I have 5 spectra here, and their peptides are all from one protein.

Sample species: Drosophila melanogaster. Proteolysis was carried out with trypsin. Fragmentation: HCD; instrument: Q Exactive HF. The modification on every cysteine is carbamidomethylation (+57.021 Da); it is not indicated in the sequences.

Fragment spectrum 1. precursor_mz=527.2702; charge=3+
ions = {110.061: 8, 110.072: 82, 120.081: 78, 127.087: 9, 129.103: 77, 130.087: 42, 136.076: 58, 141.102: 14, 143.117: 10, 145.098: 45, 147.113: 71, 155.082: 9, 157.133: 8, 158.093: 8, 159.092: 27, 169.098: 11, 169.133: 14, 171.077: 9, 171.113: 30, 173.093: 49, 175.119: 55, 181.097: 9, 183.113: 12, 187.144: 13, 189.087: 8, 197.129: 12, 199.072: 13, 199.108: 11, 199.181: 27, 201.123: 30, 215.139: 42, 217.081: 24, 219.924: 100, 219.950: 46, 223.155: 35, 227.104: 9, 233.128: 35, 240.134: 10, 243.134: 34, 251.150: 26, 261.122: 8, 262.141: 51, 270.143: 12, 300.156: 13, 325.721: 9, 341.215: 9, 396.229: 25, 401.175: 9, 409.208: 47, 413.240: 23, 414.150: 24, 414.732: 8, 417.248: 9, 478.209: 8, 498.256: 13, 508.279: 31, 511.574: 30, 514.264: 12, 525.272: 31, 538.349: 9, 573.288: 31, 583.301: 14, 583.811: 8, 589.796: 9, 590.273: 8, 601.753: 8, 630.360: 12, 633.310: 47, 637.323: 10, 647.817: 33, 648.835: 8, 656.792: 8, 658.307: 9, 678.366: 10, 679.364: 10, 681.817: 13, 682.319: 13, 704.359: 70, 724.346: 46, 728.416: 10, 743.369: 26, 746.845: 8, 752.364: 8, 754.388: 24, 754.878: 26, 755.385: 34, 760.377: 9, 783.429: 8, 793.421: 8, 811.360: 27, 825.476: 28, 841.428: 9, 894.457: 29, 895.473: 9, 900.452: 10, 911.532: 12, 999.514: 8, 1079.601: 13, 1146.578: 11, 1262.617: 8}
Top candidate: ATIERDGISEVFDK
Chance of being right: 99%
Peaks accounted for: 147.113 = y1; 262.141 = y2; 409.208 = y3; 508.279 = y4; 637.323 = y5; 724.346 = y6; 894.457 = y8; 583.301 = y10^2+; 647.817 = y11^2+; 704.359 = y12^2+; 754.878 = y13^2+; 173.093 = b2; 743.369 = b7; 129.103 = y1-H2O; 130.087 = y1-NH3; 155.082 = b2-H2O; 145.098 = a2; 401.175 = ERD internal; 514.264 = IERD internal; 120.081 = imm F; 755.385 = y13^2+ M+1

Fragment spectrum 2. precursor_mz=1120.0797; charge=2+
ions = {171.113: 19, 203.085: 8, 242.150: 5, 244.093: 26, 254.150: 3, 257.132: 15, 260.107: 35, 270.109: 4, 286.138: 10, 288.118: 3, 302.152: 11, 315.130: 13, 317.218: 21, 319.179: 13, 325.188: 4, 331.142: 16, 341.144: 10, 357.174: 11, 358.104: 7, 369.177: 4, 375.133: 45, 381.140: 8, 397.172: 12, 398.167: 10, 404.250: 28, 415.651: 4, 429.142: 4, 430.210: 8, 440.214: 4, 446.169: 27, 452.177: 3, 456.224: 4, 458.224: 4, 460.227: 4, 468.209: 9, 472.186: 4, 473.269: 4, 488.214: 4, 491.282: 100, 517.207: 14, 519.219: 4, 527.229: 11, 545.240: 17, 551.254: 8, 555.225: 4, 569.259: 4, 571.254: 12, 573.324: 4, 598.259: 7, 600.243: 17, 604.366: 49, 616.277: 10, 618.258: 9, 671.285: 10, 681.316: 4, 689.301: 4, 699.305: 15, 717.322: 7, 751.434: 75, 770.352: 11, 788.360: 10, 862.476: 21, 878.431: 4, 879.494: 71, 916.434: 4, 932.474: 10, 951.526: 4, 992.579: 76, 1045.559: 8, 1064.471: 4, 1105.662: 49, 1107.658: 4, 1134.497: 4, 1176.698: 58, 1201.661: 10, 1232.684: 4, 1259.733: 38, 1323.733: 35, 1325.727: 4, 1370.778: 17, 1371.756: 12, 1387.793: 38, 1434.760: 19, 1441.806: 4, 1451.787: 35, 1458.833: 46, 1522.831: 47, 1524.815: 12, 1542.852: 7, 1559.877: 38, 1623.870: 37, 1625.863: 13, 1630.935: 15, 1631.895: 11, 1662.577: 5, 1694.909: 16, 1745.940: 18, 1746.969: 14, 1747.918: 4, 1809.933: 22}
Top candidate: VAMQDATAQM(ox)ALLQFISSGLK
Chance of being right: 99%
Peaks accounted for: 317.218 = y3; 404.250 = y4; 491.282 = y5; 604.366 = y6; 751.434 = y7; 879.494 = y8; 992.579 = y9; 1105.662 = y10; 1176.698 = y11; 1323.733 = y12; 1451.787 = y13; 1522.831 = y14; 1623.870 = y15; 1694.909 = y16; 1809.933 = y17; 171.113 = b2; 302.152 = b3; 430.210 = b4; 545.240 = b5; 616.277 = b6; 717.322 = b7; 788.360 = b8; 1134.497 = b11; 473.269 = y5-H2O; 1259.733 = y12-CH4SO; 1387.793 = y13-CH4SO; 1434.760 = y13-NH3; 1458.833 = y14-CH4SO; 1559.877 = y15-CH4SO; 1745.940 = y17-CH4SO; 527.229 = b5-H2O; 770.352 = b8-H2O; 203.085 = AM internal; 242.150 = LQ internal; 244.093 = QD internal; 260.107 = MQ internal; 270.109 = DAT-H2O internal; 288.118 = DAT internal; 315.130 = QDA internal; 331.142 = AMQ internal; 375.133 = MQD internal; 446.169 = AMQD internal

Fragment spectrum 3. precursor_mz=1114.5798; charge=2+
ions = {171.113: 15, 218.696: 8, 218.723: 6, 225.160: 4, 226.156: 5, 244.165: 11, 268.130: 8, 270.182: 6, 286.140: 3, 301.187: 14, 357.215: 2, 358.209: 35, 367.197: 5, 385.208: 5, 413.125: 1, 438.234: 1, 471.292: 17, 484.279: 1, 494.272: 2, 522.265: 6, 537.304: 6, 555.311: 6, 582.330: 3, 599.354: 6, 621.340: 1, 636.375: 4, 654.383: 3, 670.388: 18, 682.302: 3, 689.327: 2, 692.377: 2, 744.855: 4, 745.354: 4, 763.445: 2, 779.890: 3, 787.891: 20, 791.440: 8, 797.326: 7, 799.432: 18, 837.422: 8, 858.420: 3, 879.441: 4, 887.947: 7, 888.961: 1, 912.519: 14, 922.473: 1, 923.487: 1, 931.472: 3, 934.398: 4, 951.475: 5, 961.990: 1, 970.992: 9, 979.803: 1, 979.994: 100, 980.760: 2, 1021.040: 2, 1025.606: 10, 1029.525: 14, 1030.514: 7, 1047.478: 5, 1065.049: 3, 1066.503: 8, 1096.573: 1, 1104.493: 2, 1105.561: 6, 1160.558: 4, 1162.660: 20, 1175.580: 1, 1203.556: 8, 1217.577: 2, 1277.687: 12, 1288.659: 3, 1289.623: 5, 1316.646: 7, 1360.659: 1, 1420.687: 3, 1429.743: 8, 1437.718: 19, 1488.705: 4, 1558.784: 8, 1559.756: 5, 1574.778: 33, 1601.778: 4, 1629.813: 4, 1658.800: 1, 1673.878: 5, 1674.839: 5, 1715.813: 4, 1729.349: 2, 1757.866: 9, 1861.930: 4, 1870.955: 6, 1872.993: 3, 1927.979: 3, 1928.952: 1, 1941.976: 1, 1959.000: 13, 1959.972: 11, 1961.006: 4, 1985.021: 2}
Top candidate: VAVPSTVHCDHLIEAQIGGPK
Chance of being right: 99%
Peaks accounted for: 244.165 = y2; 301.187 = y3; 358.209 = y4; 471.292 = y5; 599.354 = y6; 670.388 = y7; 799.432 = y8; 912.519 = y9; 1025.606 = y10; 1162.660 = y11; 1277.687 = y12; 1437.718 = y13; 1574.778 = y14; 787.891 = y14^2+; 837.422 = y15^2+; 887.947 = y16^2+; 1861.930 = y17; 931.472 = y17^2+; 1959.000 = y18; 979.994 = y18^2+; 1029.525 = y19^2+; 1065.049 = y20^2+; 171.113 = b2; 270.182 = b3; 555.311 = b6; 654.383 = b7; 791.440 = b8; 951.475 = b9; 1066.503 = b10; 1203.556 = b11; 1316.646 = b12; 1429.743 = b13; 1558.784 = b14; 779.890 = b14^2+; 1629.813 = b15; 1757.866 = b16; 879.441 = b16^2+; 1870.955 = b17; 1927.979 = b18; 1985.021 = b19; 226.156 = y2-H2O; 582.330 = y6-NH3; 1420.687 = y13-NH3; 922.473 = y17-H2O^2+; 1941.976 = y18-NH3; 970.992 = y18-H2O^2+; 537.304 = b6-H2O; 636.375 = b7-H2O; 763.445 = a8; 1105.561 = prec-H2O^2+; 268.130 = PST-H2O internal; 286.140 = PST internal; 385.208 = VPST internal; 413.125 = HCD internal; 522.265 = PSTVH internal; 682.302 = PSTVHC internal

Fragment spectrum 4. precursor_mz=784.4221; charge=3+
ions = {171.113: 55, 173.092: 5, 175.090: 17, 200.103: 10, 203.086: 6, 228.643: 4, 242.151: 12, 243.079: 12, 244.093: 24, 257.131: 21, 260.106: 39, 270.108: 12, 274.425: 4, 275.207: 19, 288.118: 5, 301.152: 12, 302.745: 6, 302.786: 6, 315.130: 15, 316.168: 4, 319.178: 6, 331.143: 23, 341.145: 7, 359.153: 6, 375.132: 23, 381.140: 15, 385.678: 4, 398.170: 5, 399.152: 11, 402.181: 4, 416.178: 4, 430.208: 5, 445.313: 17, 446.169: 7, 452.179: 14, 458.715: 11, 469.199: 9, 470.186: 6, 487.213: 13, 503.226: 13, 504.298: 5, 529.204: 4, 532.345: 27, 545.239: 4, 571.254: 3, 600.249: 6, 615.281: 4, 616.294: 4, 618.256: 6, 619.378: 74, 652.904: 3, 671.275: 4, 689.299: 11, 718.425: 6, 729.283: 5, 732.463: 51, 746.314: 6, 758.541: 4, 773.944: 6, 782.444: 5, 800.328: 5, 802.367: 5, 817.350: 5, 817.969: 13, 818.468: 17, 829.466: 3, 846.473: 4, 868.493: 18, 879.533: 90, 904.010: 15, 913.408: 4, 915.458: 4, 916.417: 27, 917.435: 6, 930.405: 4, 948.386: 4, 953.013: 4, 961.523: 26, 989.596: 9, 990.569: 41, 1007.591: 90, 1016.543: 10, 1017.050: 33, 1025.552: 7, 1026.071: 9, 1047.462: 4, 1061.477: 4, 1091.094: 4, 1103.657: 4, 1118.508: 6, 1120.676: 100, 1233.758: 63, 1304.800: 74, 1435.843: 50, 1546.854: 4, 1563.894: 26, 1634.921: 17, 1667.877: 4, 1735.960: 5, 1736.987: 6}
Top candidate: VAMQDATAQMALLQFISSGLKK
Chance of being right: 99%
Peaks accounted for: 275.207 = y2; 445.313 = y4; 532.345 = y5; 619.378 = y6; 732.463 = y7; 879.533 = y8; 1007.591 = y9; 504.298 = y9^2+; 1120.676 = y10; 1233.758 = y11; 1304.800 = y12; 652.904 = y12^2+; 1435.843 = y13; 718.425 = y13^2+; 1563.894 = y14; 782.444 = y14^2+; 1634.921 = y15; 817.969 = y15^2+; 1735.960 = y16; 868.493 = y16^2+; 904.010 = y17^2+; 961.523 = y18^2+; 1025.552 = y19^2+; 171.113 = b2; 430.208 = b4; 545.239 = b5; 916.417 = b9; 1047.462 = b10; 1118.508 = b11; 990.569 = y9-NH3; 1103.657 = y10-NH3; 1546.854 = y14-NH3; 773.944 = y14-NH3^2+; 953.013 = y18-NH3^2+; 1016.543 = y19-H2O^2+; 1017.050 = y19-NH3^2+; 173.092 = AT internal; 175.090 = AM-CO internal; 200.103 = AQ internal; 203.086 = AM internal; 242.151 = LQ internal; 244.093 = QD internal; 260.106 = MQ internal; 270.108 = DAT-H2O internal; 288.118 = DAT internal; 301.152 = TAQ internal; 315.130 = QDA internal; 316.168 = MAL internal; 331.143 = AMQ internal; 375.132 = MQD internal; 402.181 = AQMA internal; 416.178 = QDAT internal; 446.169 = AMQD internal; 818.468 = y15^2+ M+1

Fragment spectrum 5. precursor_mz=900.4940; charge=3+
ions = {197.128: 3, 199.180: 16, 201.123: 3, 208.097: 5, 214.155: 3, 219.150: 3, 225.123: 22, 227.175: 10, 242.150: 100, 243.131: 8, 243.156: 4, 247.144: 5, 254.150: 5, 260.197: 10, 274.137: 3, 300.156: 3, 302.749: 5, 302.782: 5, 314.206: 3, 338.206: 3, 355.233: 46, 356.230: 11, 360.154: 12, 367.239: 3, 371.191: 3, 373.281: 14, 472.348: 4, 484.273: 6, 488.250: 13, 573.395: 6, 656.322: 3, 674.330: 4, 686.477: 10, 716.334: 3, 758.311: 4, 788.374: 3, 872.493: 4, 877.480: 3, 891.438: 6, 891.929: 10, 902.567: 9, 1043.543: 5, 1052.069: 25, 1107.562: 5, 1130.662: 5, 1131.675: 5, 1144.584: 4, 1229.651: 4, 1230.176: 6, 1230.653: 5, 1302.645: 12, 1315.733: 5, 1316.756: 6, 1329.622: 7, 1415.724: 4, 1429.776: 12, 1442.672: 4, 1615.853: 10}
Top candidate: LQLLEPFDKWNGQDLTDLTVLIK
Chance of being right: 99%
Peaks accounted for: 260.197 = y2; 373.281 = y3; 472.348 = y4; 573.395 = y5; 686.477 = y6; 902.567 = y8; 1130.662 = y10; 1315.733 = y12; 1429.776 = y13; 1615.853 = y14; 872.493 = y15^2+; 1052.069 = y18^2+; 1229.651 = y21^2+; 242.150 = b2; 355.233 = b3; 1043.543 = y18-NH3^2+; 1107.562 = y19-H2O^2+; 225.123 = b2-NH3; 338.206 = b3-NH3; 214.155 = a2; 199.180 = LL-CO internal; 201.123 = TV internal; 227.175 = LL internal; 243.131 = LE internal; 314.206 = LTV internal; 360.154 = PFD internal; 484.273 = QLLE internal; 488.250 = PFDK internal; 674.330 = PFDKW internal; 788.374 = PFDKWN internal; 1131.675 = y10 M+1

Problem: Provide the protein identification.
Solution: Aconitate hydratase, mitochondrial (mAcon1, Q9VIE8).

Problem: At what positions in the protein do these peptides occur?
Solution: VAMQDATAQMALLQFISSGLK (103-123), VAMQDATAQMALLQFISSGLKK (103-124), VAVPSTVHCDHLIEAQIGGPK (125-145), ATIERDGISEVFDK (433-446), LQLLEPFDKWNGQDLTDLTVLIK (573-595).

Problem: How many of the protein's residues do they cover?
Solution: 80 of 787 residues, which is 10%.